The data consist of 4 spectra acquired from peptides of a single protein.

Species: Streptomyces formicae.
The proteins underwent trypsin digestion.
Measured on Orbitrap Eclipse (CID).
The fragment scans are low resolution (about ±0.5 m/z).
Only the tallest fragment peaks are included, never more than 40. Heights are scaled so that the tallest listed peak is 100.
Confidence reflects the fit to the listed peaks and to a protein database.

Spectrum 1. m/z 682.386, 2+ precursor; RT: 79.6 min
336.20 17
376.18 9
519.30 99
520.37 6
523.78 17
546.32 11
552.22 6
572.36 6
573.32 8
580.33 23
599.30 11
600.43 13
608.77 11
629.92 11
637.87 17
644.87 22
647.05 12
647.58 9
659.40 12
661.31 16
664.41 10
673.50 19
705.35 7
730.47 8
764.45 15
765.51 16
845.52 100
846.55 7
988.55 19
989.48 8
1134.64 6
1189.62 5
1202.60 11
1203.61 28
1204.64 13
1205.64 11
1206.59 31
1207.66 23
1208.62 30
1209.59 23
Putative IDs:
  (tmtpro)-AGLLADWSAR (99%)
Peak annotations: y4+ (519.30); y6+ +AD (705.35); y9+ +GLL (988.55); b1+ +(tmtpro)-A (376.18); b3+ +GL (546.32); b4+ +L (659.40); b5+ +A (730.47); b6+ +D (845.52); b9+ +WSA (1189.62); parent-H2O++ (673.50); y4+ 13C (520.37); b6+ 13C (846.55); y9+ 13C (989.48)

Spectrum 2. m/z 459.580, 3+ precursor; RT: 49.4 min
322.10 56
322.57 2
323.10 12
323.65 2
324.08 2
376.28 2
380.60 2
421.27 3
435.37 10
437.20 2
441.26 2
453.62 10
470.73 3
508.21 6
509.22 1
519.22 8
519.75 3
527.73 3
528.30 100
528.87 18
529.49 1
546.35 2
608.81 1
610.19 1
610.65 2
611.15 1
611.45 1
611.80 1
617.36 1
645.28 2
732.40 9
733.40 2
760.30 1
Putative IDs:
  (tmtpro)-ALGADHADFR (99%)
Peak annotations: y2+ +FR (322.10); y3+ +D (437.20); y4+ +A (508.21); y5+ +H (645.28); y6+ +D (760.30); b3+ +(tmtpro)-ALG (546.35); b5+ +AD (732.40); b6++ +H (435.37); b7++ +A (470.73); b8++ +D (528.30); b8-H2O++ (519.22); parent-H2O+++ (453.62); y4+ 13C (509.22); b5+ 13C (733.40)

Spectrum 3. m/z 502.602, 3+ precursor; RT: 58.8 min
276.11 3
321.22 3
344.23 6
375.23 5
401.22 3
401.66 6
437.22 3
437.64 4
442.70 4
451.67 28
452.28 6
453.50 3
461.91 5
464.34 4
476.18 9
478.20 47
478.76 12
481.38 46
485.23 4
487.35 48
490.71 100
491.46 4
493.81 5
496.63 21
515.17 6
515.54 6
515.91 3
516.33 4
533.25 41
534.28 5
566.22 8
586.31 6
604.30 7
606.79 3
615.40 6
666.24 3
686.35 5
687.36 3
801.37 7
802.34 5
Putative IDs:
  (tmtpro)-FYADTAGTVTR (99%)
Peak annotations: y2+ +TR (276.11); y3+ +V (375.23); y4+ +T (476.18); y5+ +G (533.25); y6+ +A (604.30); b1+ +(tmtpro)-F (452.28); b2+ +Y (615.40); b3+ +A (686.35); b4+ +D (801.37); b5++ +T (451.67); b6++ +A (487.35); b8++ +GT (566.22); y6-H2O+ (586.31); b6-H2O++ (478.20); parent-H2O+++ (496.63); y5+ 13C (534.28)

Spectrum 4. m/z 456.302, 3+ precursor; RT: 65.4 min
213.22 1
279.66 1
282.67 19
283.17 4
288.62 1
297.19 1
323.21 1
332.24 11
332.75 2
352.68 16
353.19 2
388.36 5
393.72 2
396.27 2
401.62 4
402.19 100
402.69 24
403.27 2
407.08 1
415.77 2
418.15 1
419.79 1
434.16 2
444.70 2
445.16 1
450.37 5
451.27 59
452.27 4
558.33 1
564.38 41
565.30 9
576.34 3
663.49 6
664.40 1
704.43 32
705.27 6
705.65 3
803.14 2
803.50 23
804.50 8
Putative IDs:
  (tmtpro)-LSAQVIK(tmtpro) (99%)
Peak annotations: y1+ +K(tmtpro) (451.27); y2+ +I (564.38); y2++ (282.67); y3+ +V (663.49); y3++ (332.24); b3+ +(tmtpro)-LSA (576.34); b4+ +Q (704.43); b4++ (352.68); b5+ +V (803.50); b5++ (402.19); y1+ 13C (452.27); y2+ 13C (565.30); y3+ 13C (664.40); b4+ 13C (705.27); b5+ 13C (804.50)

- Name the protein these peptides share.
  TldD family protein, Actinobacterial subgroup (KY5_1721, A0A291Q4W2).

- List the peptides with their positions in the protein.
  ALGADHADFR (27-36), LSAQVIK (99-105), AGLLADWSAR (143-152), FYADTAGTVTR (174-184).

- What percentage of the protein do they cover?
  The peptides cover 38 of the 507 residues, i.e. 7%.